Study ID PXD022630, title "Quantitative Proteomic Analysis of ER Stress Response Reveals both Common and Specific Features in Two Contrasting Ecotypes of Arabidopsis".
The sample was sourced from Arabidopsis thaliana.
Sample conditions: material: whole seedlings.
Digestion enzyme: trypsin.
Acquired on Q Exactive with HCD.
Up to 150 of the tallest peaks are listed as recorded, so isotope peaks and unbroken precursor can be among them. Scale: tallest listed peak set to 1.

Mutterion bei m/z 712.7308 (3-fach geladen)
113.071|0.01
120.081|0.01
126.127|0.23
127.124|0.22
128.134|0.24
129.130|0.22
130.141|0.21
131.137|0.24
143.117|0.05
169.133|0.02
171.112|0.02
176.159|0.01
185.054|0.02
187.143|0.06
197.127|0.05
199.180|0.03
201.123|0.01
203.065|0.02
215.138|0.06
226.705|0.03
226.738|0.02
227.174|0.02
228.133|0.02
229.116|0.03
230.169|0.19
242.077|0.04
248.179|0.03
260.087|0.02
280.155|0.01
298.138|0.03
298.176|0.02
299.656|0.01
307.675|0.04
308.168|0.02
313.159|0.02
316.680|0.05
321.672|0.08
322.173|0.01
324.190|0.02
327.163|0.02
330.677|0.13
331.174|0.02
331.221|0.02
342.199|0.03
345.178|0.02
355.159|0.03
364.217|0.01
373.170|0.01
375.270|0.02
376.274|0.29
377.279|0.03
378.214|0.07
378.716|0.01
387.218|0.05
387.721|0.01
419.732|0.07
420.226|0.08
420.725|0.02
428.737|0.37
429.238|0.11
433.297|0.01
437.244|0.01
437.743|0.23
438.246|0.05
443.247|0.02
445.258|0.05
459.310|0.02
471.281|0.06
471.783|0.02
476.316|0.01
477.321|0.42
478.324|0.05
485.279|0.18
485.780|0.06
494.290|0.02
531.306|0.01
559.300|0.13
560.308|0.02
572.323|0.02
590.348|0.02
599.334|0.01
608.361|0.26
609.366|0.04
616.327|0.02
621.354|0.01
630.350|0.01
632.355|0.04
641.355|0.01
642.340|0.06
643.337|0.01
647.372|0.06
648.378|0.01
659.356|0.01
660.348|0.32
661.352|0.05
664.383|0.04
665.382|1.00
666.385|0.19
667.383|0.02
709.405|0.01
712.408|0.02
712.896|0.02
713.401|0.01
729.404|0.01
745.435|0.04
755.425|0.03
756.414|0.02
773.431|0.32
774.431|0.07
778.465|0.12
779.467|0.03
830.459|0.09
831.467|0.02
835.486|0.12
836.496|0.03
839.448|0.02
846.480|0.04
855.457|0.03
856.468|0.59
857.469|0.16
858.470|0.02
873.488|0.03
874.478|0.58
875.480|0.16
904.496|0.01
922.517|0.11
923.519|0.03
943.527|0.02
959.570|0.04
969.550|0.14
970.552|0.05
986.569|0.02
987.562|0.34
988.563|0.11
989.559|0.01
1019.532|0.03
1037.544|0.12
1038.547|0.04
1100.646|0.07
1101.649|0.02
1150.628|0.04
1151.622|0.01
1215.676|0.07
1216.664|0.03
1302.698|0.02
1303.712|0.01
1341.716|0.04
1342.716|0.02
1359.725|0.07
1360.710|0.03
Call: no confident match